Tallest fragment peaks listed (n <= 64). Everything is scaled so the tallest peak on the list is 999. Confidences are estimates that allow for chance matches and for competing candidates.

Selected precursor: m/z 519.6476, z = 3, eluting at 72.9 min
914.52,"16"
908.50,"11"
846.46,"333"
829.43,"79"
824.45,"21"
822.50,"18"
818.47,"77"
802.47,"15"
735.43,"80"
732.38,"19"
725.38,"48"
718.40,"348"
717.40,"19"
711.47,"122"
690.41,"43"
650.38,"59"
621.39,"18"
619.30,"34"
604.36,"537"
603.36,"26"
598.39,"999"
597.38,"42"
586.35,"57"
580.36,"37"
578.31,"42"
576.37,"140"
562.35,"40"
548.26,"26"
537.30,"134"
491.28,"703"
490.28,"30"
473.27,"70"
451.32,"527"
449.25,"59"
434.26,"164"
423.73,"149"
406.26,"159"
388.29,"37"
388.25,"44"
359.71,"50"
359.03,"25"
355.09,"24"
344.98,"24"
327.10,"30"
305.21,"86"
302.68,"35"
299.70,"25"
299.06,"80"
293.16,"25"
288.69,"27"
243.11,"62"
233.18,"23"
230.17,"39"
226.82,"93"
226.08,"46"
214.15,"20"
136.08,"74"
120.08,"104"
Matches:
1. (+304.21)-EGLNQIFK(+304.21) (uncertain, 50%)
2. (+304.21)-EGLNQLFK(+304.21) (uncertain, 50%)
These differ only by I and L, which have the same mass.
Precursor neutral mass: 1555.921 Da
Peak annotations (best match): 120.08: imm(F), 243.11: int(NQ), 299.70: y2++, 305.21: cleaved tag, 406.26: a1, 434.26: b1, 451.32: y1, 473.27: b2-H2O, 491.28: b2, 576.37: a3, 586.35: b3-H2O, 598.39: y2, 604.36: b3, 690.41: a4, 711.47: y3, 718.40: b4, 818.47: a5, 822.50: y4-NH3, 829.43: b5-NH3, 846.46: b5

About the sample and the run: The digestion used trypsin. Which instrument? Orbitrap Fusion Lumos.